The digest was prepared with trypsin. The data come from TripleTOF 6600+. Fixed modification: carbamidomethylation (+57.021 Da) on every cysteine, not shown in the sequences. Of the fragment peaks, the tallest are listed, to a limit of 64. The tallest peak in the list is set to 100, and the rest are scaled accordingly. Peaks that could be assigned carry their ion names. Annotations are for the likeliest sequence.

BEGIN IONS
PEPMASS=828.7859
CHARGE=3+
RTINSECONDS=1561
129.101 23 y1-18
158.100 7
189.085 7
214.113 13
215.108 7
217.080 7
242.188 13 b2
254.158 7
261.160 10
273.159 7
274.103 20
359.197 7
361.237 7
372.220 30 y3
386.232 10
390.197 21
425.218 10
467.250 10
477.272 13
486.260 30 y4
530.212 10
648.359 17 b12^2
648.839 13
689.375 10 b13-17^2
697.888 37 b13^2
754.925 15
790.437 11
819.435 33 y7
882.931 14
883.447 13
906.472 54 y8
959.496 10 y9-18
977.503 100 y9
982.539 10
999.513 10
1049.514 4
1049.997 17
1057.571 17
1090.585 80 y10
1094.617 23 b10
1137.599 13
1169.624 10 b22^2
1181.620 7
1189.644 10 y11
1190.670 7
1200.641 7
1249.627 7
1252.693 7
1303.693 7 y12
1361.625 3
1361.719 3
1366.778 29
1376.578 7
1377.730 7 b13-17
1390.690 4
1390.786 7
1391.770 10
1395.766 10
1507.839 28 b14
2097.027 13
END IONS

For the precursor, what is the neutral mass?
Subtract 1.00728 from the m/z and multiply the result by 3: 2483.336 Da.

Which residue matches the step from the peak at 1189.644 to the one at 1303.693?
Here the gap is 114.049, a match for asparagine (N) with its residue mass of 114.043.

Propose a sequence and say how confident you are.
#1 LKDDKGNPLLSNVIASGYLNPQK	99%

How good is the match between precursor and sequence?
From the calculated m/z, 828.7867, an error of -1.0 ppm follows.

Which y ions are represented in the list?
y3, y4, y7, y8, y9, y10, y11 and y12.